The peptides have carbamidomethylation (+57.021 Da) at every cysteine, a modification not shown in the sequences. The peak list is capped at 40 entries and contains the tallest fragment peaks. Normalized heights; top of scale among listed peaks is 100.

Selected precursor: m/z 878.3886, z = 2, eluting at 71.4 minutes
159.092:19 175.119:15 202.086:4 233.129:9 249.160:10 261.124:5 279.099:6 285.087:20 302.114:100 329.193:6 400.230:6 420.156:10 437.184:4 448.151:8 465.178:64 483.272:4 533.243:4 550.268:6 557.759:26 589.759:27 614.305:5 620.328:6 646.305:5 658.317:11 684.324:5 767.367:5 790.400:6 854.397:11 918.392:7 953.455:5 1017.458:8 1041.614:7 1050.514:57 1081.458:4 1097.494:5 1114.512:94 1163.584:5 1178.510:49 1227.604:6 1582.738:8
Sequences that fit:
1) WDYLPYSM(+15.99)HM(+15.99)AGPR [0.99]
Molecular formula: C79H110N20O22S2
Backbone bonds with an ion: 9 of 13
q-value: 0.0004
Residues the ladder does not order: W1-D2, S7-M8, H9-M10, G12-P13
Ions assigned:
| m/z | ion |
|---|---|
| 175.12 | y1 +R |
| 329.19 | y3 +GP |
| 400.23 | y4 +A |
| 684.32 | y6 +HM(+15.99) |
| 918.39 | y8 +SM(+15.99) |
| 1081.46 | y9 +Y |
| 1178.51 | y10 +P |
| 589.76 | y10^2+ |
| 646.31 | y11^2+ +L |
| 302.11 | b2 +WD |
| 465.18 | b3 +Y |
| 483.27 | y5-CH4SO |
| 620.33 | y6-CH4SO |
| 767.37 | y7-CH4SO |
| 854.40 | y8-CH4SO |
| 1017.46 | y9-CH4SO |
| 1114.51 | y10-CH4SO |
| 557.76 | y10-CH4SO^2+ |
| 1227.60 | y11-CH4SO |
| 614.31 | y11-CH4SO^2+ |
| 437.18 | a3 |
| 233.13 | int(PY-CO) |
| 261.12 | int(PY) |
| 279.10 | int(DY) |
| 159.09 | Imm-W |

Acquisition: The digestion used trypsin. What were the spectra measured on? Q Exactive.